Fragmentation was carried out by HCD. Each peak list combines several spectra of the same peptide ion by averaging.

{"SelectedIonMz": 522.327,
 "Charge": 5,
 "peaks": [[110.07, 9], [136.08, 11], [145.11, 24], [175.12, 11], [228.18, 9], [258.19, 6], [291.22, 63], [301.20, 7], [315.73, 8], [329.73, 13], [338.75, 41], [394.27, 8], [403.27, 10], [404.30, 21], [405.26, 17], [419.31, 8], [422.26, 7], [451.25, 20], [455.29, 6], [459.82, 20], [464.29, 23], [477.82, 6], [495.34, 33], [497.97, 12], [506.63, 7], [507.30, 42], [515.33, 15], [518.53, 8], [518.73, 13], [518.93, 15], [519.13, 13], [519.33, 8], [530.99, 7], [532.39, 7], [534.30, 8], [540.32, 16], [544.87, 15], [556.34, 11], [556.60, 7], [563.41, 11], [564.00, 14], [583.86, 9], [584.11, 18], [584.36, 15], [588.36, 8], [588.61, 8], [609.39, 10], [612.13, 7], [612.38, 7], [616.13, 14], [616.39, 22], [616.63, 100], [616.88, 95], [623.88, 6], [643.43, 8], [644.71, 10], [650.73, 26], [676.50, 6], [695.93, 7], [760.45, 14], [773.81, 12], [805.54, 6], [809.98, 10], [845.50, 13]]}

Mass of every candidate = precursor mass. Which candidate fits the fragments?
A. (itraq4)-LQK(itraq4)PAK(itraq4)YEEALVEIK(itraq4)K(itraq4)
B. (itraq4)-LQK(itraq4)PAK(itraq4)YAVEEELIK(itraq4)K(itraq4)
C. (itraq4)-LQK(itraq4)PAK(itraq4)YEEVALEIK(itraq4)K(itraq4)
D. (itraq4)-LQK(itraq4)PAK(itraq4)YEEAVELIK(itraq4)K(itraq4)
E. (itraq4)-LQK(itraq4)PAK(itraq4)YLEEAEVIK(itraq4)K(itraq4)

Candidate C.

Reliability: high, 99%
Peaks accounted for: y1 291.22, b9^3 507.30, y3^2 338.75, y6^2 495.34, y13^3 650.73, tag ion 145.11, b8^3 464.29, y5^2 459.82, b5-NH3^2 405.26, b10^3 540.32, int(EIK(itraq4)) 515.33, y7^2 544.87, precursor-NH3^5 518.93, b9^2 760.45, b11^3 564.00, precursor-NH3^5+i 519.13, b11^2 845.50, b3^2 329.73, precursor-H2O^5 518.73, y2 563.41, imm Y 136.08, y8^2 609.39, y4^2 403.27, b10^2 809.98, b13^3 644.71, precursor-NH3^5+2i 519.33, y4-H2O^2 394.27, b8^2 695.93, y3 676.50, y4 805.54, b1 258.19